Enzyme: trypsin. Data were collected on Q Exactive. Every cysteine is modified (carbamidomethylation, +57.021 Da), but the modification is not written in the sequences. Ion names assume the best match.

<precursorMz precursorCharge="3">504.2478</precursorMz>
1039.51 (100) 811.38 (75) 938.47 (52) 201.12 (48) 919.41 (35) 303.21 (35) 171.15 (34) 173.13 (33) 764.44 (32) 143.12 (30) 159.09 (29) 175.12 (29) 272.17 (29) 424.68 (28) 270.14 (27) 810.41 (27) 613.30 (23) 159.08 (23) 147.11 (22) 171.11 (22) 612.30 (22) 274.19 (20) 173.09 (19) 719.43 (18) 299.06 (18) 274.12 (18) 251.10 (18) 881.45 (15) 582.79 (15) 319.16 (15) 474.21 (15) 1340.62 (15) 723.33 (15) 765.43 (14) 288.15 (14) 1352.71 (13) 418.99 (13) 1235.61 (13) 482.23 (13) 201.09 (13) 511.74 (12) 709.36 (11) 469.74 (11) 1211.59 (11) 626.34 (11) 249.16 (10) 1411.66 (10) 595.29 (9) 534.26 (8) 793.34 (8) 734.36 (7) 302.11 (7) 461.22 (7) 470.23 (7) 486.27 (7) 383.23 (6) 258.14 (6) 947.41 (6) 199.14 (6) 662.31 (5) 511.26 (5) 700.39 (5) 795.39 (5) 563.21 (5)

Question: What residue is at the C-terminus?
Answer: R = arginine.

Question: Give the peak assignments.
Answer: 175.12 (y(1)) | 303.21 (y(2)) | 709.36 (y(5)) | 810.41 (y(6)) | 881.45 (y(7)) | 938.47 (y(8)) | 469.74 (y(8)^2) | 1039.51 (y(9)) | 613.30 (y(10)^2) | 1340.62 (y(11)) | 1411.66 (y(12)) | 171.11 (b(2)) | 461.22 (y(8)-NH3^2) | 511.26 (y(9)-H2O^2) | 143.12 (a(2)) | 258.14 (a(3)) | 159.09 (imm. W)

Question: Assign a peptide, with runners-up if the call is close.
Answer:
  VADWTGATYQDKR (99%)

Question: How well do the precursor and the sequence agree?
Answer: m/z calculated: 504.2477. Resulting error: +0.2 ppm.